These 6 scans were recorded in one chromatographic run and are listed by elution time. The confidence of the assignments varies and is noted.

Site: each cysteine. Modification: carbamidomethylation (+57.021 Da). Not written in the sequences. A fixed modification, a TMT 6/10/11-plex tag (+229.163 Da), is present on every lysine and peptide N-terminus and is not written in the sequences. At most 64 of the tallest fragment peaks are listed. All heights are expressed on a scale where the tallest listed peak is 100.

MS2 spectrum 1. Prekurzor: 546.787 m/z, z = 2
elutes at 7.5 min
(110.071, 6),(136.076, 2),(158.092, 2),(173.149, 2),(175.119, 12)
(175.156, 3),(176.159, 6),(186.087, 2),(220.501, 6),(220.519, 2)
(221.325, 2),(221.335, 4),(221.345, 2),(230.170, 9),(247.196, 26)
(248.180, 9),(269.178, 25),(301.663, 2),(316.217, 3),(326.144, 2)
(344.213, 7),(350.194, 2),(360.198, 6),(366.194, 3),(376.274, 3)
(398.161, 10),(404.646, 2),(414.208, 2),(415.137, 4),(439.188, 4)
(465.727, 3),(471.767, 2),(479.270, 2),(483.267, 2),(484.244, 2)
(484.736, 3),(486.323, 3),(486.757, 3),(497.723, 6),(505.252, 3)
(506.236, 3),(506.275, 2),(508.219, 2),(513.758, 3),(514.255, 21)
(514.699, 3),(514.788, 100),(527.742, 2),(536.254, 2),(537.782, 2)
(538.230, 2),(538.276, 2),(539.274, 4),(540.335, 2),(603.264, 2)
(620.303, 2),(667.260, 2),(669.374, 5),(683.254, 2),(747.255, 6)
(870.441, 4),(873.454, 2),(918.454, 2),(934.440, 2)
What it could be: {"NM(ox)IEGQR": "fairly high, 90%"}
Peak labels:
(110.071, 6) <unknown>,(136.076, 2) <unknown>,(158.092, 2) <y1-NH3>,(173.149, 2) <unknown>,(175.119, 12) <y1>
(175.156, 3) <unknown>,(176.159, 6) <unknown>,(186.087, 2) <unknown>,(220.501, 6) <unknown>,(220.519, 2) <unknown>
(221.325, 2) <unknown>,(221.335, 4) <unknown>,(221.345, 2) <unknown>,(230.170, 9) <whole tag>,(247.196, 26) <unknown>
(248.180, 9) <unknown>,(269.178, 25) <unknown>,(301.663, 2) <y5^2>,(316.217, 3) <a1>,(326.144, 2) <unknown>
(344.213, 7) <b1>,(350.194, 2) <unknown>,(360.198, 6) <y3>,(366.194, 3) <unknown>,(376.274, 3) <unknown>
(398.161, 10) <unknown>,(404.646, 2) <unknown>,(414.208, 2) <unknown>,(415.137, 4) <unknown>,(439.188, 4) <unknown>
(465.727, 3) <unknown>,(471.767, 2) <unknown>,(479.270, 2) <unknown>,(483.267, 2) <unknown>,(484.244, 2) <unknown>
(484.736, 3) <unknown>,(486.323, 3) <unknown>,(486.757, 3) <unknown>,(497.723, 6) <unknown>,(505.252, 3) <unknown>
(506.236, 3) <unknown>,(506.275, 2) <unknown>,(508.219, 2) <unknown>,(513.758, 3) <unknown>,(514.255, 21) <unknown>
(514.699, 3) <unknown>,(514.788, 100) <precursor-CH4SO^2>,(527.742, 2) <unknown>,(536.254, 2) <unknown>,(537.782, 2) <precursor-H2O^2>
(538.230, 2) <unknown>,(538.276, 2) <precursor-NH3^2>,(539.274, 4) <unknown>,(540.335, 2) <b3-CH4SO>,(603.264, 2) <unknown>
(620.303, 2) <unknown>,(667.260, 2) <unknown>,(669.374, 5) <b4-CH4SO>,(683.254, 2) <unknown>,(747.255, 6) <unknown>
(870.441, 4) <unknown>,(873.454, 2) <unknown>,(918.454, 2) <b6>,(934.440, 2) <unknown>

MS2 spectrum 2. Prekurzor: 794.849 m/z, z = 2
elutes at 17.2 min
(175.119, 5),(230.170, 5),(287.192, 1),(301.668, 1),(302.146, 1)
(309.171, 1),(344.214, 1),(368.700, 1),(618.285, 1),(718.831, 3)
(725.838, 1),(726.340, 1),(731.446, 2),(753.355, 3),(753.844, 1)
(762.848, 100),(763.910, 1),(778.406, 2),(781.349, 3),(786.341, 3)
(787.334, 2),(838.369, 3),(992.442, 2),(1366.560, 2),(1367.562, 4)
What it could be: {"GGCGGYGPGMM(ox)GSR": "low, 45%", "GGCGGYGPGM(ox)MGSR": "low, 40%"}
Peak labels, assuming the first:
(175.119, 5) <y1>,(230.170, 5) <whole tag>,(287.192, 1) <b1>,(301.668, 1) <unknown>,(302.146, 1) <y3-NH3>
(309.171, 1) <unknown>,(344.214, 1) <b2>,(368.700, 1) <unknown>,(618.285, 1) <b5>,(718.831, 3) <unknown>
(725.838, 1) <unknown>,(726.340, 1) <unknown>,(731.446, 2) <unknown>,(753.355, 3) <a6>,(753.844, 1) <unknown>
(762.848, 100) <precursor-CH4SO^2>,(763.910, 1) <unknown>,(778.406, 2) <unknown>,(781.349, 3) <b6>,(786.341, 3) <precursor-NH3^2>
(787.334, 2) <unknown>,(838.369, 3) <b7>,(992.442, 2) <b9>,(1366.560, 2) <unknown>,(1367.562, 4) <unknown>

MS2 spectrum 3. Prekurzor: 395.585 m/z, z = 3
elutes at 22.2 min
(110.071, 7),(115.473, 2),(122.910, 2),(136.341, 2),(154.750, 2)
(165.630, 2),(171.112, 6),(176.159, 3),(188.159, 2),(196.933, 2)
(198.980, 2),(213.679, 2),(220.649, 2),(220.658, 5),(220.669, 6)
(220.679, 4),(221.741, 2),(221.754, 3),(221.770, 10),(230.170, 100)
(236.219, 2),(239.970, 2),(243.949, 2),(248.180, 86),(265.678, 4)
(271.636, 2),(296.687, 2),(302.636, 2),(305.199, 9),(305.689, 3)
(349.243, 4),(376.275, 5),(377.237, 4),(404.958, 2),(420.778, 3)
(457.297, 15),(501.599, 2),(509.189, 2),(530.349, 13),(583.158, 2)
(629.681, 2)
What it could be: {"INPTPGK": "medium, 75%"}
Peak labels:
(110.071, 7) <unknown>,(115.473, 2) <unknown>,(122.910, 2) <unknown>,(136.341, 2) <unknown>,(154.750, 2) <unknown>
(165.630, 2) <unknown>,(171.112, 6) <unknown>,(176.159, 3) <unknown>,(188.159, 2) <unknown>,(196.933, 2) <unknown>
(198.980, 2) <unknown>,(213.679, 2) <unknown>,(220.649, 2) <unknown>,(220.658, 5) <unknown>,(220.669, 6) <unknown>
(220.679, 4) <unknown>,(221.741, 2) <unknown>,(221.754, 3) <unknown>,(221.770, 10) <unknown>,(230.170, 100) <whole tag>
(236.219, 2) <unknown>,(239.970, 2) <unknown>,(243.949, 2) <unknown>,(248.180, 86) <unknown>,(265.678, 4) <y3^2>
(271.636, 2) <unknown>,(296.687, 2) <unknown>,(302.636, 2) <unknown>,(305.199, 9) <unknown>,(305.689, 3) <unknown>
(349.243, 4) <unknown>,(376.275, 5) <y1>,(377.237, 4) <unknown>,(404.958, 2) <unknown>,(420.778, 3) <unknown>
(457.297, 15) <b2>,(501.599, 2) <unknown>,(509.189, 2) <unknown>,(530.349, 13) <y3>,(583.158, 2) <unknown>
(629.681, 2) <unknown>

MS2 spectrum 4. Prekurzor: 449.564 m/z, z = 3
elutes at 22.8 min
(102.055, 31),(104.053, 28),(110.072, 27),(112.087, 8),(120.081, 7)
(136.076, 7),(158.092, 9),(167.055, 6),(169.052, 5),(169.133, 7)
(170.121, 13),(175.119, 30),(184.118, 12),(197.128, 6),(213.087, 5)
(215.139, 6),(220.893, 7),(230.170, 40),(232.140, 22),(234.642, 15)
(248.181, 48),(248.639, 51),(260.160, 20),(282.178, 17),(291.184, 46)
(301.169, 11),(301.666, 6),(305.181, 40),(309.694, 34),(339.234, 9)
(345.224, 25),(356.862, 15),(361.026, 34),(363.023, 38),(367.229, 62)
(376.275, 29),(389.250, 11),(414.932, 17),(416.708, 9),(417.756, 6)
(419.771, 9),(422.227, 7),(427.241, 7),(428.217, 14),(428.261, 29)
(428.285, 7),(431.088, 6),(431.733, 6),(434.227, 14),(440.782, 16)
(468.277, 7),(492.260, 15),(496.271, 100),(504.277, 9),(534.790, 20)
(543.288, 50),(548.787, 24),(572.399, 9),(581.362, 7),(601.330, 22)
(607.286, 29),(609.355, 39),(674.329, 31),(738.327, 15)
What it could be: {"HELMDM(ox)LGR": "high, 99%"}
Peak labels:
(102.055, 31) <immonium E>,(104.053, 28) <immonium M>,(110.072, 27) <immonium H>,(112.087, 8) <immonium R-NH3>,(120.081, 7) <unknown>
(136.076, 7) <unknown>,(158.092, 9) <y1-NH3>,(167.055, 6) <unknown>,(169.052, 5) <unknown>,(169.133, 7) <unknown>
(170.121, 13) <unknown>,(175.119, 30) <y1>,(184.118, 12) <b1^2>,(197.128, 6) <unknown>,(213.087, 5) <unknown>
(215.139, 6) <unknown>,(220.893, 7) <unknown>,(230.170, 40) <whole tag>,(232.140, 22) <y2>,(234.642, 15) <unknown>
(248.181, 48) <unknown>,(248.639, 51) <b2^2>,(260.160, 20) <unknown>,(282.178, 17) <unknown>,(291.184, 46) <unknown>
(301.169, 11) <unknown>,(301.666, 6) <unknown>,(305.181, 40) <b3^2>,(309.694, 34) <unknown>,(339.234, 9) <a1>
(345.224, 25) <y3>,(356.862, 15) <unknown>,(361.026, 34) <unknown>,(363.023, 38) <unknown>,(367.229, 62) <b1>
(376.275, 29) <unknown>,(389.250, 11) <unknown>,(414.932, 17) <unknown>,(416.708, 9) <unknown>,(417.756, 6) <unknown>
(419.771, 9) <unknown>,(422.227, 7) <unknown>,(427.241, 7) <unknown>,(428.217, 14) <b5^2>,(428.261, 29) <y4-CH4SO>
(428.285, 7) <unknown>,(431.088, 6) <unknown>,(431.733, 6) <unknown>,(434.227, 14) <unknown>,(440.782, 16) <unknown>
(468.277, 7) <a2>,(492.260, 15) <y4>,(496.271, 100) <b2>,(504.277, 9) <unknown>,(534.790, 20) <unknown>
(543.288, 50) <y5-CH4SO>,(548.787, 24) <unknown>,(572.399, 9) <unknown>,(581.362, 7) <a3>,(601.330, 22) <unknown>
(607.286, 29) <y5>,(609.355, 39) <b3>,(674.329, 31) <y6-CH4SO>,(738.327, 15) <y6>

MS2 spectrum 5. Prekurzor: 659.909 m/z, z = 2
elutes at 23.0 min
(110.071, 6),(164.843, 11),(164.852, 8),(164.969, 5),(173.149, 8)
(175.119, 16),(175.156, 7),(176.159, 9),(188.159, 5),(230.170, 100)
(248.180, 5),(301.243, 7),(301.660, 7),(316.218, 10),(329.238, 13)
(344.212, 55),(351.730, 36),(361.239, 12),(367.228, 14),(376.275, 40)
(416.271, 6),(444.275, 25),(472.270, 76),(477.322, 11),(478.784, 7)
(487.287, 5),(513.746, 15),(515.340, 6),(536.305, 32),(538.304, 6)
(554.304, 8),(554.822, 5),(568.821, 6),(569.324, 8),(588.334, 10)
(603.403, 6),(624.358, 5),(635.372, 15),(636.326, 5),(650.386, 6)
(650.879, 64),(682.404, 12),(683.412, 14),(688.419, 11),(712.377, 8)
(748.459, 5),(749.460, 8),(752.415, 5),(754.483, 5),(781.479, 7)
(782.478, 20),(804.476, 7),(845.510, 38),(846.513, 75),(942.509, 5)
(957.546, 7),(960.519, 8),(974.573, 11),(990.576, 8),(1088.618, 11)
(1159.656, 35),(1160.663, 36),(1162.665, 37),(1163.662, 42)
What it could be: {"VSVNSGAVK": "fairly high, 90%"}
Peak labels:
(110.071, 6) <unknown>,(164.843, 11) <unknown>,(164.852, 8) <unknown>,(164.969, 5) <unknown>,(173.149, 8) <unknown>
(175.119, 16) <unknown>,(175.156, 7) <unknown>,(176.159, 9) <unknown>,(188.159, 5) <unknown>,(230.170, 100) <whole tag>
(248.180, 5) <unknown>,(301.243, 7) <a1>,(301.660, 7) <unknown>,(316.218, 10) <unknown>,(329.238, 13) <b1>
(344.212, 55) <unknown>,(351.730, 36) <unknown>,(361.239, 12) <unknown>,(367.228, 14) <unknown>,(376.275, 40) <y1>
(416.271, 6) <b2>,(444.275, 25) <unknown>,(472.270, 76) <unknown>,(477.322, 11) <unknown>,(478.784, 7) <unknown>
(487.287, 5) <unknown>,(513.746, 15) <unknown>,(515.340, 6) <b3>,(536.305, 32) <unknown>,(538.304, 6) <unknown>
(554.304, 8) <unknown>,(554.822, 5) <unknown>,(568.821, 6) <unknown>,(569.324, 8) <unknown>,(588.334, 10) <unknown>
(603.403, 6) <y4>,(624.358, 5) <unknown>,(635.372, 15) <unknown>,(636.326, 5) <unknown>,(650.386, 6) <unknown>
(650.879, 64) <unknown>,(682.404, 12) <unknown>,(683.412, 14) <unknown>,(688.419, 11) <unknown>,(712.377, 8) <unknown>
(748.459, 5) <unknown>,(749.460, 8) <unknown>,(752.415, 5) <unknown>,(754.483, 5) <unknown>,(781.479, 7) <unknown>
(782.478, 20) <unknown>,(804.476, 7) <y6>,(845.510, 38) <unknown>,(846.513, 75) <unknown>,(942.509, 5) <unknown>
(957.546, 7) <unknown>,(960.519, 8) <unknown>,(974.573, 11) <unknown>,(990.576, 8) <y8>,(1088.618, 11) <unknown>
(1159.656, 35) <unknown>,(1160.663, 36) <unknown>,(1162.665, 37) <unknown>,(1163.662, 42) <unknown>
Further peaks fit a co-eluting peptide: NQPLVCK/2 at m/z 658.89, with b2 472.270, y2 536.305, b3 569.324, y3 635.372, b4 682.404, y4 748.459, b5 781.479, y5 845.510

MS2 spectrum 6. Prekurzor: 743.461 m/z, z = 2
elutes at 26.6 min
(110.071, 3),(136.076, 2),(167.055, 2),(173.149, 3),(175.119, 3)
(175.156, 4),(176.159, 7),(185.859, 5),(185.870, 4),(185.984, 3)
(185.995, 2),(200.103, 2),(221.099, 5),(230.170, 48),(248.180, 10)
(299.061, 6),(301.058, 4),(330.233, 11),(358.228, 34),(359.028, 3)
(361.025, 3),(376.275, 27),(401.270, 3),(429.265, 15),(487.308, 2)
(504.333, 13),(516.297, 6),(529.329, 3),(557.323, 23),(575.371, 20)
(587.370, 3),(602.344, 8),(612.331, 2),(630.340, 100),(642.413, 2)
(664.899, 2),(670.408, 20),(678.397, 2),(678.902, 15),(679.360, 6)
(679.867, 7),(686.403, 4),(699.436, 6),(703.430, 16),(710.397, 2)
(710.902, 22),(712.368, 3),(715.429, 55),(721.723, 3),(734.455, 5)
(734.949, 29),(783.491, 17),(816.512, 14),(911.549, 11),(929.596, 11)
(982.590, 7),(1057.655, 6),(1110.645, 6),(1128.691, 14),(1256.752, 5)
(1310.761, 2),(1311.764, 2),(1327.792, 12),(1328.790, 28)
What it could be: {"QAQLLQAQK": "high, 99%"}
Peak labels:
(110.071, 3) <unknown>,(136.076, 2) <unknown>,(167.055, 2) <unknown>,(173.149, 3) <unknown>,(175.119, 3) <unknown>
(175.156, 4) <unknown>,(176.159, 7) <unknown>,(185.859, 5) <unknown>,(185.870, 4) <unknown>,(185.984, 3) <unknown>
(185.995, 2) <unknown>,(200.103, 2) <internal AQ>,(221.099, 5) <unknown>,(230.170, 48) <whole tag>,(248.180, 10) <unknown>
(299.061, 6) <unknown>,(301.058, 4) <unknown>,(330.233, 11) <a1>,(358.228, 34) <b1>,(359.028, 3) <unknown>
(361.025, 3) <unknown>,(376.275, 27) <y1>,(401.270, 3) <a2>,(429.265, 15) <b2>,(487.308, 2) <y2-NH3>
(504.333, 13) <y2>,(516.297, 6) <unknown>,(529.329, 3) <y7^2>,(557.323, 23) <b3>,(575.371, 20) <y3>
(587.370, 3) <unknown>,(602.344, 8) <unknown>,(612.331, 2) <unknown>,(630.340, 100) <unknown>,(642.413, 2) <a4>
(664.899, 2) <unknown>,(670.408, 20) <b4>,(678.397, 2) <unknown>,(678.902, 15) <unknown>,(679.360, 6) <unknown>
(679.867, 7) <unknown>,(686.403, 4) <y4-NH3>,(699.436, 6) <unknown>,(703.430, 16) <y4>,(710.397, 2) <unknown>
(710.902, 22) <unknown>,(712.368, 3) <unknown>,(715.429, 55) <unknown>,(721.723, 3) <unknown>,(734.455, 5) <precursor-H2O^2>
(734.949, 29) <precursor-NH3^2>,(783.491, 17) <b5>,(816.512, 14) <y5>,(911.549, 11) <b6>,(929.596, 11) <y6>
(982.590, 7) <b7>,(1057.655, 6) <y7>,(1110.645, 6) <b8>,(1128.691, 14) <y8>,(1256.752, 5) <unknown>
(1310.761, 2) <unknown>,(1311.764, 2) <unknown>,(1327.792, 12) <unknown>,(1328.790, 28) <unknown>

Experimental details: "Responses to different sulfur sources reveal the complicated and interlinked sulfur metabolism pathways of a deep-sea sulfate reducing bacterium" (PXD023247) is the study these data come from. Sample: Oceanidesulfovibrio marinus. Recorded for this sample: run type: fraction series; strain: CS1; material: cells. Protease used: trypsin. Peptides were fragmented with HCD and the spectra were recorded on Q Exactive Plus.